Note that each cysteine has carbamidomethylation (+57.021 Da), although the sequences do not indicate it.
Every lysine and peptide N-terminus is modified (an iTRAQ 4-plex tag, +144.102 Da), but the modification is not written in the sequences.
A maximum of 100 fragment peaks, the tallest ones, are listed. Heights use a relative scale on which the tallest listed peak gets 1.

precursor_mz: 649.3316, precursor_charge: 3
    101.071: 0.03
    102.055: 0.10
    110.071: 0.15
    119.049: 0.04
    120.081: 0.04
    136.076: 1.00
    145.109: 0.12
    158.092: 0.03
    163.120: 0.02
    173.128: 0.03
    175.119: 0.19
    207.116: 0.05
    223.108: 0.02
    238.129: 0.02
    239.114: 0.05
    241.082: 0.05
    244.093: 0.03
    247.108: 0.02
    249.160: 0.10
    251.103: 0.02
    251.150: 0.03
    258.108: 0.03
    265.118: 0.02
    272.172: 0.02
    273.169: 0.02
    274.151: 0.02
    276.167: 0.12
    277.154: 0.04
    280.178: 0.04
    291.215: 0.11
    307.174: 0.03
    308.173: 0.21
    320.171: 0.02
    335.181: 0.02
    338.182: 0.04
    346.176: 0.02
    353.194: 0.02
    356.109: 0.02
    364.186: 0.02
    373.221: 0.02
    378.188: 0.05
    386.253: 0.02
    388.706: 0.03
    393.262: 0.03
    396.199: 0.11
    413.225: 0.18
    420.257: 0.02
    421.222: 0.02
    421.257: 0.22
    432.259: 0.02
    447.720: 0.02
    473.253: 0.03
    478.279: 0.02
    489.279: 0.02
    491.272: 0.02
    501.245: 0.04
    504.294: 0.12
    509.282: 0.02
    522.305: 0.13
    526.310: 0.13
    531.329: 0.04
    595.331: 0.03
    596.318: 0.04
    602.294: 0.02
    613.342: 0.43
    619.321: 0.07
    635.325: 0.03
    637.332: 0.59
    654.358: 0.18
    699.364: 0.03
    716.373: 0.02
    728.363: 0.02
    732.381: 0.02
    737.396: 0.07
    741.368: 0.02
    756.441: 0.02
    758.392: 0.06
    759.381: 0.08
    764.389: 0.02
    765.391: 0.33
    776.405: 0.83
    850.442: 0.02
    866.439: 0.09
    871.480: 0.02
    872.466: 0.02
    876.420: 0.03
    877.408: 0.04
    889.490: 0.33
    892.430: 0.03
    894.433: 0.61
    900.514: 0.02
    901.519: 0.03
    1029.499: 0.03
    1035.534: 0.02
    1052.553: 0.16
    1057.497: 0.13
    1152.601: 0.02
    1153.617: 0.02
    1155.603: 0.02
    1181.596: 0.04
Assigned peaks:
mz,ion
175.119,y1 +R
276.167,y2 +T
413.225,y3 +H
207.116,y3 2+
526.310,y4 +I
613.342,y5 +S
307.174,y5 2+
776.405,y6 +Y
388.706,y6 2+
889.490,y7 +I
1052.553,y8 +Y
1181.596,y9 +E
308.173,b1 +Y
421.257,b2 +I
522.305,b3 +T
637.332,b4 +D
765.391,b5 +Q
894.433,b6 +E
1057.497,b7 +Y
158.092,y1-NH3
396.199,y3-NH3
509.282,y4-NH3
595.331,y5-H2O
596.318,y5-NH3
758.392,y6-H2O
759.381,y6-NH3
871.480,y7-H2O
872.466,y7-NH3
1035.534,y8-NH3
504.294,b3-H2O
619.321,b4-H2O
876.420,b6-H2O
877.408,b6-NH3
280.178,a1
393.262,a2
737.396,a5
866.439,a6
1029.499,a7
223.108,int(YS-CO)
239.114,int(HT)
244.093,int(DQ)
249.160,int(YI-CO)
251.103,int(YS)
251.150,int(IH)
258.108,int(QE)
277.154,int(YI)
320.171,int(SIH-H2O)
338.182,int(SIH)
346.176,int(IYS-H2O)
364.186,int(IYS)
501.245,int(YSIH)
101.071,immonium Q
102.055,immonium E
110.071,immonium H
136.076,immonium Y
145.109,cleaved tag
Plausible peptides:
#1 YITDQEYIYSIHTR [almost certain, 99%]
Mods: only the fixed ones
Chemical formula: C86[13C]3H132N21[15N]O27
Share of listed intensity explained: 85%
Source protein: Epididymis-specific alpha-mannosidase (Man2b2, O54782)
Organism: Mus musculus
Precursor neutral mass: 1944.973 Da

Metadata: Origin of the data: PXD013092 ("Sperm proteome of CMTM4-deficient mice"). This one is from Mus musculus. Sample conditions: material: sperm; itraq mix: Cmtm4 knockout and wild type. The digestion used trypsin. Instrument used: Q Exactive.